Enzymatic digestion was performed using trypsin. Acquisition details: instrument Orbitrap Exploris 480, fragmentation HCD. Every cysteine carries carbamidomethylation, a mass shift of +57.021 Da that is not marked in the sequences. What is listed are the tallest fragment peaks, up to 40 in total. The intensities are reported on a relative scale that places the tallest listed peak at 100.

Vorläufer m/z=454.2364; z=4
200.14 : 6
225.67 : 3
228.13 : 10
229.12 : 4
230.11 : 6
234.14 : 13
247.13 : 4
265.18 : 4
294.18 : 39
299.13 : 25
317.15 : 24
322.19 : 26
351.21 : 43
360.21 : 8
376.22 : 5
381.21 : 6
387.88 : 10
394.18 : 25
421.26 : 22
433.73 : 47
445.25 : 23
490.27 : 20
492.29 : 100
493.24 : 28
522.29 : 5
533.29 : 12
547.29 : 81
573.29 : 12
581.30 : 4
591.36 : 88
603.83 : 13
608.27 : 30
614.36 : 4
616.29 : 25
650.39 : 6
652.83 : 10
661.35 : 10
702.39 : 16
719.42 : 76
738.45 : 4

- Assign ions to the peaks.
  234.14 (y2), 394.18 (y3), 493.24 (y4), 247.13 (y4^2), 608.27 (y5), 614.36 (b6), 376.22 (b7^2), 433.73 (b8^2), 490.27 (b9^2), 547.29 (b10^2), 603.83 (b11^2), 661.35 (b12^2), 652.83 (b12-NH3^2)

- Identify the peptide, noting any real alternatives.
  IRSTVGHDLNLDVCSK
P(correct): 99%
Competing matches: none in contention

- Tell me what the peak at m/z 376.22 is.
  At m/z 376.22 the ion is b7^2, which denotes the first 7 residues (IRSTVGH), charge 2+.